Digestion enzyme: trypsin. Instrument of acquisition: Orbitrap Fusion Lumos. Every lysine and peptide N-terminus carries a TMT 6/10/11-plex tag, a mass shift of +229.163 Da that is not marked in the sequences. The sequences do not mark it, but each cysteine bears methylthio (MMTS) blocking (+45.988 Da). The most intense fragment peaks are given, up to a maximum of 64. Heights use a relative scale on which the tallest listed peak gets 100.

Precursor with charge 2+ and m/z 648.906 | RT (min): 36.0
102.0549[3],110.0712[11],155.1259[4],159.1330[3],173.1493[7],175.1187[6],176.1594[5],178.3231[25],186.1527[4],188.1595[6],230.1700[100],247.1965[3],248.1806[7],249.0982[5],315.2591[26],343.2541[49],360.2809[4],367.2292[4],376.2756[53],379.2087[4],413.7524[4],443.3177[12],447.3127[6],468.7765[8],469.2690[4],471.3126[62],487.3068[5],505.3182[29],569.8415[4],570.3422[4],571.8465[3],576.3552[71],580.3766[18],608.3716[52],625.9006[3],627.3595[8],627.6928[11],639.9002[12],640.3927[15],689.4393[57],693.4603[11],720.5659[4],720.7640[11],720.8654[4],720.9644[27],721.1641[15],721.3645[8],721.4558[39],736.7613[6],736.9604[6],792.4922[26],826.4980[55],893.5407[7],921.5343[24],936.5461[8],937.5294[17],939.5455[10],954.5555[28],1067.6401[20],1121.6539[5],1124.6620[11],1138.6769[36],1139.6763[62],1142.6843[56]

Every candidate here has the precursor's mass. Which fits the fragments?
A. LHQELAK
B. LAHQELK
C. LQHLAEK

C
Per candidate, the matched b and y ions number 7 for A, 4 for B and 13 for C.

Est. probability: 0.99
Matched peaks:
immonium E: 102.0549
immonium H: 110.0712
intact tag: 230.1700
a1: 315.2591
b1: 343.2541
y1: 376.2756
int. QHL: 379.2087
y5²⁺: 413.7524
a2: 443.3177
y6-H2O²⁺: 468.7765
y6-NH3²⁺: 469.2690
b2: 471.3126
y2-H2O: 487.3068
y2: 505.3182
y3: 576.3552
a3: 580.3766
b3: 608.3716
prec-H2O²⁺: 639.9002
prec-NH3²⁺: 640.3927
y4: 689.4393
a4: 693.4603
b4: 721.4558
b5: 792.4922
y5: 826.4980
a6: 893.5407
b6: 921.5343
y6-H2O: 936.5461
y6-NH3: 937.5294
y6: 954.5555